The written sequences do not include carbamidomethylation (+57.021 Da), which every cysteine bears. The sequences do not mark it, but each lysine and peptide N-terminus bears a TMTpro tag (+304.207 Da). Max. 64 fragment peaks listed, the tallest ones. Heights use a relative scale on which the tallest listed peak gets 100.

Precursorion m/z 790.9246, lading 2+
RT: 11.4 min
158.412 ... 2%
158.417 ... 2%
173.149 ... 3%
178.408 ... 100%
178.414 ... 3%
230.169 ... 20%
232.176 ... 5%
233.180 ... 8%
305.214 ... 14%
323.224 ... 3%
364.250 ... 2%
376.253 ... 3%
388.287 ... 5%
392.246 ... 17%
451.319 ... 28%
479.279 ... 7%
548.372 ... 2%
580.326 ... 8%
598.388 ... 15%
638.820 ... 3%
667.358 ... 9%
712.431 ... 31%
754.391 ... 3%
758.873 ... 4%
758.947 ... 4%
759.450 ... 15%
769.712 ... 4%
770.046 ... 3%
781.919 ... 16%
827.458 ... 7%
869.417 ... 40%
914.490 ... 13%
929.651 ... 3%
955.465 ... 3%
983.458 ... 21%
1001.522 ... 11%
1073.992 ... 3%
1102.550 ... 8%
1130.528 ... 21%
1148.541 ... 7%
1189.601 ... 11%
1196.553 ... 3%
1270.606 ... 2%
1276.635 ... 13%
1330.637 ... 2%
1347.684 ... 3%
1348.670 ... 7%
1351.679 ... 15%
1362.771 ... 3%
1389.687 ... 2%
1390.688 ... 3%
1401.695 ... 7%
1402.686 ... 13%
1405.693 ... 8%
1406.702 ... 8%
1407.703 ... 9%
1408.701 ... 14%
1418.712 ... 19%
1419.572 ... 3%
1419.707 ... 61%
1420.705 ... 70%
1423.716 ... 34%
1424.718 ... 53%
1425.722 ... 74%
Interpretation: SSTSSDNFK
Reliability: near certain, 99%
Lower-ranked matches: none close
Molecular formula: C55[13C]14H111N13[15N]4O24 | Monoisotopic mass: 1579.8339 Da | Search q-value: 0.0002 | Source protein: NHS-like protein 1 (NHSL1, Q5SYE7) | Protein's organism: Homo sapiens | Precursor neutral mass: 1579.835 Da
Peak assignments:
451.32: y1
598.39: y2
712.43: y3
827.46: y4
914.49: y5
1001.52: y6
1189.60: y8
392.25: b1
479.28: b2
580.33: b3
667.36: b4
754.39: b5
869.42: b6
983.46: b7
1130.53: b8
364.25: a1
955.47: a7
781.92: parent-H2O++
305.21: intact tag

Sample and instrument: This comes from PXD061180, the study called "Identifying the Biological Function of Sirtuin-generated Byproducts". The sample derives from Homo sapiens. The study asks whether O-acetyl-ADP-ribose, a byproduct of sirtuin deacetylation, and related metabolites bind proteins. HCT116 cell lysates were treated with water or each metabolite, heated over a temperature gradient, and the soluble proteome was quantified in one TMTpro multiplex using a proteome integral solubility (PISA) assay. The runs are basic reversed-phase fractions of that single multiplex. Conditions of this sample: strain: HCT116; material: cell lysate; extract: soluble fraction after 48-58 °C heat gradient; multiplexed treatments: water control, O-acetyl-ADP-ribose, ADP-ribose, nicotinamide, NAD, AMP (1 mM each). The proteins underwent trypsin digestion. The instrument was Orbitrap Fusion Lumos, and the fragmentation method was HCD.